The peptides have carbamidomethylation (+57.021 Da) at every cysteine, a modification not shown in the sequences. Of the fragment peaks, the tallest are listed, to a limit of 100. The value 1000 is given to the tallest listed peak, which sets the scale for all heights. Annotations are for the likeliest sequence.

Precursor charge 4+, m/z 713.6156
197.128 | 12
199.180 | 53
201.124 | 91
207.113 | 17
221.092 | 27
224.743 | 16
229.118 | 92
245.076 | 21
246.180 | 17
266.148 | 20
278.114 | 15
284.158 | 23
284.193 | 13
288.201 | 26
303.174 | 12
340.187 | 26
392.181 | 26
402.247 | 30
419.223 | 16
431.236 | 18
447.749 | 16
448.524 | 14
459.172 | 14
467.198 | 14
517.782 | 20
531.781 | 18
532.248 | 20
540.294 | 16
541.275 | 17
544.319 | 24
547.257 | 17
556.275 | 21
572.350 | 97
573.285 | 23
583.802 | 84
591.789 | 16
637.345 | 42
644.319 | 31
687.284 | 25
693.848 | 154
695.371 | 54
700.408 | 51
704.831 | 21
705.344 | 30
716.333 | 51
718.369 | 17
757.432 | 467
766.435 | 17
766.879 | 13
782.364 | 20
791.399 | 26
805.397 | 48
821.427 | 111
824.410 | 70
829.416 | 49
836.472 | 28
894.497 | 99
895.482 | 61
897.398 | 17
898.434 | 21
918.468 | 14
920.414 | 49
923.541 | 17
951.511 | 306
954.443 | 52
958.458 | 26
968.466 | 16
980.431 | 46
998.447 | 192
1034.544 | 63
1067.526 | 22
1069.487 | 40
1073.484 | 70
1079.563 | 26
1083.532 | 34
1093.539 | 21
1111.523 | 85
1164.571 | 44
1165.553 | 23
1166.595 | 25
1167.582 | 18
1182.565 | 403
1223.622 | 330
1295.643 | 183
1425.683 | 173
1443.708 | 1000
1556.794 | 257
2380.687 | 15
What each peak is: {"288.201": "y2 +LR", "402.247": "y3 +N", "572.350": "y5 +GL", "700.408": "y6 +Q", "757.432": "y7 +G", "894.497": "y8 +H", "447.749": "y8^2", "951.511": "y9 +G", "1079.563": "y10 +Q", "540.294": "y10^2", "1166.595": "y11 +S", "583.802": "y11^2", "1223.622": "y12 +G", "693.848": "y13^2 +Y", "1443.708": "y14 +G", "1556.794": "y15 +I", "229.118": "b2 +LD", "392.181": "b3 +Y", "782.364": "b6 +FKD", "897.398": "b7 +D", "998.447": "b8 +T", "1111.523": "b9 +L", "556.275": "b9^2", "1182.565": "b10 +A", "591.789": "b10^2", "1295.643": "b11 +L", "531.781": "y10-17^2", "1425.683": "y14-18", "980.431": "b8-18", "547.257": "b9-18^2", "1164.571": "b10-18", "1165.553": "b10-17", "1067.526": "b20-18^2", "201.124": "a2", "1083.532": "a9", "221.092": "GY internal", "278.114": "GYG internal"}
Proposed sequence: LDYFKDDTLALIGYGSQGHGQGLNLR (prob. 99%)
Calculated mass: 2850.4301 Da | Matched intensity: 75% | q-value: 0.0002 | Protein: Ketol-acid reductoisomerase, mitochondrial (BJF96_g7234, A0A2J8BXJ1) | Species: Verticillium dahliae | Precursor neutral mass: 2850.433 Da | Cleavage: one end was not made by the enzyme

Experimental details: Sample origin: Verticillium dahliae JR2. Sample details: strain: JR2; material: mycelium; medium: simulated xylem medium; time: 2 days; extract: GFP pull-down eluate. The protease used was trypsin. The instrument used was Q Exactive HF. Fragment peaks have been charge-reduced to 1+ wherever their charge could be determined.